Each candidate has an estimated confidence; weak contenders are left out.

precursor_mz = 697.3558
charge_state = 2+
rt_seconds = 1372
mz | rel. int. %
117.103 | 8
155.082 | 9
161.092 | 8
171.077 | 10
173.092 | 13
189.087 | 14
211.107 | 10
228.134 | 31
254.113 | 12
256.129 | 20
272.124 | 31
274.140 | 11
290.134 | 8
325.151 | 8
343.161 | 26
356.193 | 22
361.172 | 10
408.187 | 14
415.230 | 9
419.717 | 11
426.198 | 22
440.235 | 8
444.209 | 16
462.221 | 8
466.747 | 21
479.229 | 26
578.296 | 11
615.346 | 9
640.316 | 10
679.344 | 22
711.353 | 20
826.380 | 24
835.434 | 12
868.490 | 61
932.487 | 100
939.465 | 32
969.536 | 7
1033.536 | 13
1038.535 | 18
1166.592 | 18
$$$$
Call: TSTATPGVTVGAM(+15.99)GK (99%)
Modified residues: oxidation on M13
Calculated mass: 1392.6919 Da
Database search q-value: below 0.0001
Source protein: Arginine biosynthesis bifunctional protein ArgJ (argJ, Q0RFA7)
Residues: 157-171
Taxon: Frankia alni
Precursor neutral mass: 1392.697 Da
Order not fixed by the main ion series: T1-S2, G7-V8, G11-K15
Assignments: 479.229 y5 | 578.296 y6 | 679.344 y7 | 835.434 y9 | 932.487 y10 | 466.747 y10++ | 1033.536 y11 | 189.087 b2 | 290.134 b3 | 361.172 b4 | 462.221 b5 | 415.230 y5-CH4SO | 615.346 y7-CH4SO | 868.490 y10-CH4SO | 969.536 y11-CH4SO | 171.077 b2-H2O | 272.124 b3-H2O | 343.161 b4-H2O | 444.209 b5-H2O | 161.092 a2 | 155.082 internal PG | 173.092 internal TA | 228.134 internal VGA | 256.129 internal TPG | 274.140 internal TAT

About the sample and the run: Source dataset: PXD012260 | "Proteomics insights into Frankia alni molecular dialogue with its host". Source organism: Frankia alni ACN14a. Recorded for this sample: strain: ACN14a. For digestion, trypsin was used. Source instrument: Q Exactive.